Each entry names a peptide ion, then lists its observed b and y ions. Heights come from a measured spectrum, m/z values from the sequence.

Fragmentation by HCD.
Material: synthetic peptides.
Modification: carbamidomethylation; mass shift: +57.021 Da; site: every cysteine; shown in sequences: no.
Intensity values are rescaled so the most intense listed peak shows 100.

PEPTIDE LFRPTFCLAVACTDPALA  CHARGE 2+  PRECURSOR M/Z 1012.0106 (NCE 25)
• 203.139, 22 y2
• 371.229, 100 y4
• 417.261, 21 b3
• 486.256, 15 y5
• 553.794, 5 b9²⁺
• 603.329, 8 b10²⁺
• 638.847, 6 b11²⁺
• 747.334, 7 y7
• 762.430, 6 b6
• 818.371, 21 y8
• 826.900, 8 b14²⁺
• 875.426, 5 b15²⁺
• 917.440, 6 y9
• 922.460, 9 b7
• 1035.544, 11 b8
• 1106.582, 20 b9
• 1205.650, 52 b10
• 1276.687, 19 b11
• 1537.765, 9 b13
• 1652.792, 26 b14

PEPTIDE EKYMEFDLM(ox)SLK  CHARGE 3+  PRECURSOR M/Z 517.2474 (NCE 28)
• 147.113, 20 y1
• 247.636, 1 y4²⁺
• 258.145, 5 b2
• 260.197, 6 y2
• 304.178, 15 y5²⁺
• 341.149, 1 b5²⁺
• 347.229, 27 y3
• 361.691, 6 y6²⁺
• 421.208, 6 b3
• 435.225, 17 y7²⁺
• 494.264, 59 y4
• 552.249, 9 b4
• 607.348, 66 y5
• 681.291, 21 b5
• 710.846, 4 y11²⁺
• 722.375, 100 y6
• 828.360, 1 b6
• 869.444, 37 y7
• 943.387, 9 b7
• 998.486, 7 y8
• 1056.471, 1 b8

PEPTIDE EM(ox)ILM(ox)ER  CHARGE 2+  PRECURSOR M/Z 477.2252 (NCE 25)
• 175.119, 8 y1
• 277.085, 19 b2
• 282.644, 3 y4²⁺
• 304.162, 26 y2
• 339.186, 13 y5²⁺
• 390.169, 5 b3
• 412.704, 8 y6²⁺
• 451.197, 73 y3
• 564.281, 100 y4
• 677.365, 92 y5
• 824.400, 1 y6